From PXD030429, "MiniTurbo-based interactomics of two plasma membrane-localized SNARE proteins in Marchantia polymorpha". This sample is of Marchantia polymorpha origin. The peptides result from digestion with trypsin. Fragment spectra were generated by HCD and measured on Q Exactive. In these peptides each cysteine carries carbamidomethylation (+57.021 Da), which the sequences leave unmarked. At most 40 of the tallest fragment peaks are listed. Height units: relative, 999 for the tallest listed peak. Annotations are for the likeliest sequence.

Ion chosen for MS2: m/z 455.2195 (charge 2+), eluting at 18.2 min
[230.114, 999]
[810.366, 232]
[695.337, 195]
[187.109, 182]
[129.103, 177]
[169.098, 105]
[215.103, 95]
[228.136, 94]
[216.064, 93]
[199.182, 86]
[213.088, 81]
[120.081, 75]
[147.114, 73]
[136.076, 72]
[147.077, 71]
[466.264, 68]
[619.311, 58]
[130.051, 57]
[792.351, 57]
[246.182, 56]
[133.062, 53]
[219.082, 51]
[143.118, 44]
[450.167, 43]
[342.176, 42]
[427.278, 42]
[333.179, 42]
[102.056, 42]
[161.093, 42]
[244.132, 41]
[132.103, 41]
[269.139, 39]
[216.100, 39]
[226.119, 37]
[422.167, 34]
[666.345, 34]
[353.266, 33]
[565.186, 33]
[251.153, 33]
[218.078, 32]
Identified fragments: 147.114 y1 +K, 246.182 y2 +V, 466.264 y4 +GY, 695.337 y7 +GGD, 810.366 y8 +D, 215.103 b2 +VD, 129.103 y1-H2O, 792.351 y8-H2O, 187.109 a2, 244.132 a3, 136.076 immonium Y
Plausible peptides:
#1 VDGGDGYVK (confidence 98%)
Formula: C39H60N10O15
Intensity explained: 34%
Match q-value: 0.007
Taxon: Marchantia polymorpha